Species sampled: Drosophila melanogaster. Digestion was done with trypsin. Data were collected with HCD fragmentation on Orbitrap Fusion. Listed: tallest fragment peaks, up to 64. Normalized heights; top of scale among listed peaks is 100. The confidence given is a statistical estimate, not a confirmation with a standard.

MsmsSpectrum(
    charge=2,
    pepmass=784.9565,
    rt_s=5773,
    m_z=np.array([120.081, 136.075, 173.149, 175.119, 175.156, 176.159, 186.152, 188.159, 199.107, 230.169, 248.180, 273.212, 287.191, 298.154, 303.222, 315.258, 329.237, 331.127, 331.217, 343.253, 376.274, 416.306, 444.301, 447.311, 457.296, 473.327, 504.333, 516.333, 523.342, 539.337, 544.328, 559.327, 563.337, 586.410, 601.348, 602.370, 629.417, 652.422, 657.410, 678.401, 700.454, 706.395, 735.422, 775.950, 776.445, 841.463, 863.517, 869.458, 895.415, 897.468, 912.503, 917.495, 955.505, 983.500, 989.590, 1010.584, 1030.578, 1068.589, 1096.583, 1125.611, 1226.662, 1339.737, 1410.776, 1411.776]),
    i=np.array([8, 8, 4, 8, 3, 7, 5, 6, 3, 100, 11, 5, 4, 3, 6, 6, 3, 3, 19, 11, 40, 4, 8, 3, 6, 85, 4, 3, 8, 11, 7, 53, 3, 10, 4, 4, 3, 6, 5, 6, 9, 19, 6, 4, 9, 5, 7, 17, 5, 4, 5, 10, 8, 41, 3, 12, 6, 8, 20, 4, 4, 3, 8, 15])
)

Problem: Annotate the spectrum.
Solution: y1 +K(tmt) at 376.274; y2 +P at 473.327; y3 +L at 586.410; y4 +N at 700.454; y5 +Y at 863.517; y6 +F at 1010.584; y7 +D at 1125.611; b1 +(tmt)-T at 331.217; b2 +L at 444.301; b3 +D at 559.327; b4 +F at 706.395; b5 +Y at 869.458; b6 +N at 983.500; b7 +L at 1096.583; a1 at 303.222; a2 at 416.306; a4 at 678.401; a5 at 841.463; a6 at 955.505; a7 at 1068.589; precursor-18^2+ at 775.950; precursor-17^2+ at 776.445; immonium F at 120.081; immonium Y at 136.075; tag ion at 230.169

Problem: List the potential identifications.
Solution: (tmt)-TLDFYNLPK(tmt), high

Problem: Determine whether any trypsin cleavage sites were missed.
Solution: No site was missed.

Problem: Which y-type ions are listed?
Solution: y1, y2, y3, y4, y5, y6 and y7.